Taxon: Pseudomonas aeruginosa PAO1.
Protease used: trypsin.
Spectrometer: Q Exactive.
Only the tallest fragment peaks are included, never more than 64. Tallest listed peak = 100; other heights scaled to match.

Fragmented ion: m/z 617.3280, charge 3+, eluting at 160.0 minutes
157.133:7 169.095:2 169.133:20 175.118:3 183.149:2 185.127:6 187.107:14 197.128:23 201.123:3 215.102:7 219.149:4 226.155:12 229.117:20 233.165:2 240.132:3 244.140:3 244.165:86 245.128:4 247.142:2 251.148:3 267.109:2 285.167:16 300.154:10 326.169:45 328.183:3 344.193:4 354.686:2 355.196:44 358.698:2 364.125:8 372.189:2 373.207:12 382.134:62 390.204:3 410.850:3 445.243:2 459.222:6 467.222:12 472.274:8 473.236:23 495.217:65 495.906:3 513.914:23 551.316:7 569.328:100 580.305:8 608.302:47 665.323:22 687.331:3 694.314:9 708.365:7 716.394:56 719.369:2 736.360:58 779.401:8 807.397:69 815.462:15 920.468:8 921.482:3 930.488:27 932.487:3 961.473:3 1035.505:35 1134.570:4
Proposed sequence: DEHLIGAAIDVFPVEPK
Probability correct: 99%
Precursor error: +0.0 ppm; Explained intensity: 92%
What each peak is: y(2) 244.165; y(3) 373.207; y(3)++ 187.107; y(4) 472.274; y(5) 569.328; y(5)++ 285.167; y(6) 716.394; y(6)++ 358.698; y(7) 815.462; y(8) 930.488; b(3) 382.134; b(4) 495.217; b(5) 608.302; b(6) 665.323; b(7) 736.360; b(8) 807.397; b(10) 1035.505; b(11) 1134.570; y(2)-H2O 226.155; y(3)-H2O 355.196; y(5)-H2O 551.316; b(3)-H2O 364.125; a(4) 467.222; a(5) 580.305; a(7) 708.365; a(8) 779.401; int(AI-CO) 157.133; int(PV-CO) 169.133; int(AI) 185.127; int(PV) 197.128; int(ID-CO) 201.123; int(DV) 215.102; int(VF-CO) 219.149; int(ID) 229.117; int(FP) 245.128; int(VF) 247.142; int(HL) 251.148; int(EH) 267.109; int(AID) 300.154; int(PVE) 326.169; int(IDV) 328.183; int(VFP) 344.193; int(DVFP) 459.222; int(FPVE) 473.236